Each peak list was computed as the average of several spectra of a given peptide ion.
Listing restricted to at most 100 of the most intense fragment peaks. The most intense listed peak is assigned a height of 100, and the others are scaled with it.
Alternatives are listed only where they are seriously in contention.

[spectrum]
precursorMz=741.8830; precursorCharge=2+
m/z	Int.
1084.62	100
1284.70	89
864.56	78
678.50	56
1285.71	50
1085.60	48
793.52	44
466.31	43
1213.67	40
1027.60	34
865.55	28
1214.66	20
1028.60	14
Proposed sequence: VVAEGYADLVAYGR
Probability: 99%
PTMs: none
Elemental formula: C67H103N17O21
Share of listed intensity explained: 100%
Assigned peaks:
y4 466.31
y6 678.50
y7 793.52
y8 864.56
y8 iso1 865.55
y9 1027.60
y9 iso1 1028.60
y10 1084.62
y10 iso1 1085.60
y11 1213.67
y11 iso1 1214.66
y12 1284.70
y12 iso1 1285.71

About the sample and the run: Taxonomy: Zea mays. Fragmentation: HCD. Fragment masses are of low resolution, good to about 0.5 m/z.